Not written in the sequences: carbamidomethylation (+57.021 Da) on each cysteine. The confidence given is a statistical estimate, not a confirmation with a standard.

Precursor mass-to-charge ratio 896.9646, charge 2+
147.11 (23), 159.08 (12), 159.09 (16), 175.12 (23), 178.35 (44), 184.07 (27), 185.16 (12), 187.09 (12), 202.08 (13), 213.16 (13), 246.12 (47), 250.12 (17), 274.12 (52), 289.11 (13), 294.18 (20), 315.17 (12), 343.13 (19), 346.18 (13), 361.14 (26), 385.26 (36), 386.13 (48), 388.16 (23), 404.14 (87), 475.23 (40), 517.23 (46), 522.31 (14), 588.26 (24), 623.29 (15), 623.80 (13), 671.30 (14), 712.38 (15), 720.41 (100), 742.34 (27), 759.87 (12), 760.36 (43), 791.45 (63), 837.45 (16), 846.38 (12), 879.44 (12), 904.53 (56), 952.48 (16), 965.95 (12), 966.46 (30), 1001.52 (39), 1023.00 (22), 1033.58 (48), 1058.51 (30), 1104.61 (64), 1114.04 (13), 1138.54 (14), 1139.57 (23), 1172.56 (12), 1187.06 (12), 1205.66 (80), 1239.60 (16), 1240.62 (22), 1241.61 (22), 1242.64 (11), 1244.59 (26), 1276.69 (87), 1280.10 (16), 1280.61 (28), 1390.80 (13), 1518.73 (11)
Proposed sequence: [Carbamyl]-SASDIATAELAPTHPIR
Est. probability: 85%
Molecular formula: C76H125N23O27 | Monoisotopic mass: 1791.9115 Da | Precursor error: +1.7 ppm | Share of listed intensity explained: 49% | Bond coverage: 13 of 16 | Observed mass: 1791.915 Da | Residues whose order the peaks leave open: S1-A2, P12-T13, P15-I16
Assigned peaks: 159.08 int. AS; 175.12 y1; 184.07 b2-H2O; 202.08 b2; 289.11 b3; 385.26 y3; 386.13 b4-H2O; 404.14 b4; 517.23 b5; 522.31 y4; 588.26 b6; 671.30 b7-H2O; 720.41 y6; 742.34 b8-H2O; 791.45 y7; 904.53 y8; 1033.58 y9; 1104.61 y10; 1205.66 y11; 1276.69 y12

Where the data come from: Taxon: Arabidopsis thaliana. Recorded for this sample: material: whole seedlings; time: 11 days old. The protease used was trypsin. Recorded with HCD fragmentation (instrument: Orbitrap Fusion Lumos).